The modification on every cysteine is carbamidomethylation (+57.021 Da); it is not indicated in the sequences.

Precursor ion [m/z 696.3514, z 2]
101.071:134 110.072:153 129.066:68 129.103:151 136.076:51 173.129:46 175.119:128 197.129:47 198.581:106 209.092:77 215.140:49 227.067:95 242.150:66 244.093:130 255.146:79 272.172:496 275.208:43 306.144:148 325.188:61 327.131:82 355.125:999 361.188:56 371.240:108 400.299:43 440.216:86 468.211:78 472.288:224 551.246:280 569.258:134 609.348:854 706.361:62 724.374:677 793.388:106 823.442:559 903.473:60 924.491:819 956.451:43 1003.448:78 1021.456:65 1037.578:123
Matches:
1) (pyro)-QDQLTVDHTVPR	confident, 99%
PTMs: cyclisation to pyroglutamate on the N-terminus | Calculated mass: 1390.6841 Da | Matched intensity: 86% | Backbone bonds with an ion: 10 of 11 | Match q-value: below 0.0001
Ion assignments: 101.071 = immonium Q, 110.072 = immonium H, 175.119 = y1, 197.129 = internal-VP, 215.140 = internal-LT, 227.067 = b2, 242.150 = internal-QL, 244.093 = internal-DQ, 255.146 = y2-NH3, 272.172 = y2, 327.131 = a3, 355.125 = b3, 371.240 = y3, 440.216 = a4, 468.211 = b4, 472.288 = y4, 551.246 = b5-H2O, 569.258 = b5, 609.348 = y5, 706.361 = y6-H2O, 724.374 = y6, 823.442 = y7, 924.491 = y8, 1003.448 = b9-H2O, 1021.456 = b9, 1037.578 = y9

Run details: Material from Schistosoma mansoni was analysed. The sample: material: esophageal fragment; time: adult, 45 days after mouse infection. Proteolysis was carried out with trypsin.